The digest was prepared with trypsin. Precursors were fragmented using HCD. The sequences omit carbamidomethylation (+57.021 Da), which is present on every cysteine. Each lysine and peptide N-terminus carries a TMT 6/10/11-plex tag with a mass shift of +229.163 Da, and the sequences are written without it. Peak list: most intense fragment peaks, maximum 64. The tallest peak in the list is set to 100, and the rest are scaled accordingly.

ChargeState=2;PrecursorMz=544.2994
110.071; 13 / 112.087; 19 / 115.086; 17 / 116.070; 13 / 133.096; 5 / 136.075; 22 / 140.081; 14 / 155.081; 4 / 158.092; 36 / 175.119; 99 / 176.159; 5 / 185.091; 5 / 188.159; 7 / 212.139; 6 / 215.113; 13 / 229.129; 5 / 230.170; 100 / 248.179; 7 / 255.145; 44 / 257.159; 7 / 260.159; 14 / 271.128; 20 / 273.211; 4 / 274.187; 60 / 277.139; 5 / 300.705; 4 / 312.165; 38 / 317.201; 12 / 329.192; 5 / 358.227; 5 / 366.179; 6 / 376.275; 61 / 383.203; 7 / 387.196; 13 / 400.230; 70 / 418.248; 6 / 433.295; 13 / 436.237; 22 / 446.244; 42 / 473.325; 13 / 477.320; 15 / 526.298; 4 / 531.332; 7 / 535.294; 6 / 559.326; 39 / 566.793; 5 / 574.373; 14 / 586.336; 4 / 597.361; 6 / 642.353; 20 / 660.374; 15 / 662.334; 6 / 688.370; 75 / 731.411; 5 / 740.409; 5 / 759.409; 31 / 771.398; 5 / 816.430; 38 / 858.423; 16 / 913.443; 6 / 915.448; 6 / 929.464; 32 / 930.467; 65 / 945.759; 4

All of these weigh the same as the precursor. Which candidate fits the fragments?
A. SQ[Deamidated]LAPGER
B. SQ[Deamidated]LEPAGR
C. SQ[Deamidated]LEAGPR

C, that is, SQ[Deamidated]LEAGPR.

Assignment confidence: 0.99
Annotation:
imm R-NH3 112.087
int(GP) 155.081
y1-NH3 158.092
y1 175.119
tag ion 230.170
y2-NH3 255.145
y3-NH3 312.165
b1 317.201
y3 329.192
y4-NH3 383.203
y4 400.230
a2 418.248
b2 446.244
a3 531.332
prec-H2O²⁺ 535.294
b3 559.326
y6 642.353
a4 660.374
b4 688.370
a5 731.411
b5 759.409
y7 771.398
b6 816.430